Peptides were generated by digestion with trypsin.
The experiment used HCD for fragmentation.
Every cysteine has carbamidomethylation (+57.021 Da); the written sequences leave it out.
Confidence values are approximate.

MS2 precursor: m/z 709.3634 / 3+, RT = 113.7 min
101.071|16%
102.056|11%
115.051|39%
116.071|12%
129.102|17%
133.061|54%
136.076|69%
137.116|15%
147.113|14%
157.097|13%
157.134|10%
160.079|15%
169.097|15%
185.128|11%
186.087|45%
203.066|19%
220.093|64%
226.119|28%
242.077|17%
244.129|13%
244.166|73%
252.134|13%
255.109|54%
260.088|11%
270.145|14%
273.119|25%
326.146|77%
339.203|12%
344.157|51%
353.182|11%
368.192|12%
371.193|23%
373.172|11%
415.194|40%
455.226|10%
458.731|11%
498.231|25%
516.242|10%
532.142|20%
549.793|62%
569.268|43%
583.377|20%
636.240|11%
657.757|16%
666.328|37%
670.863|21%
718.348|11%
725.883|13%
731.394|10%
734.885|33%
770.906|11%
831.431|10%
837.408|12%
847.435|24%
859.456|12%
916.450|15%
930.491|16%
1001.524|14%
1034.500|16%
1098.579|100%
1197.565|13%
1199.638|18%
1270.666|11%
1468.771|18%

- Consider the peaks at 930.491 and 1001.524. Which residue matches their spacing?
  Here the gap is 71.033, a match for alanine (A) with its residue mass of 71.037.

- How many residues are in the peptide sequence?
  It contains 23 residues.

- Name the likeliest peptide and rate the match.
  [Carbamyl]-AASAATAAPTATPAAQESGTIPK
Probability correct: 99%

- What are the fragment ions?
  101.071	Imm-Q
102.056	Imm-E
115.051	b1
129.102	y1-H2O
147.113	y1
169.097	internal-AP
186.087	b2
226.119	internal-AAT-H2O
244.129	internal-AAT
244.166	y2
252.134	internal-APT-H2O
255.109	b3-H2O
270.145	internal-APT
273.119	b3
326.146	b4-H2O
344.157	b4
368.192	internal-PAAQ
371.193	internal-PTAT
415.194	b5
498.231	b6-H2O
516.242	b6
549.793	y11²⁺
569.268	b7-H2O
725.883	y15-H2O²⁺
731.394	y7
734.885	y15²⁺
847.435	y18-H2O²⁺
859.456	y8
930.491	y9
1001.524	y10
1098.579	y11
1199.638	y12
1270.666	y13
1468.771	y15

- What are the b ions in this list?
  b1, b2, b3, b4, b5 and b6.

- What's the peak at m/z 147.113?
  Peak m/z 147.113 -> y1: the last residue (K), charge 1+.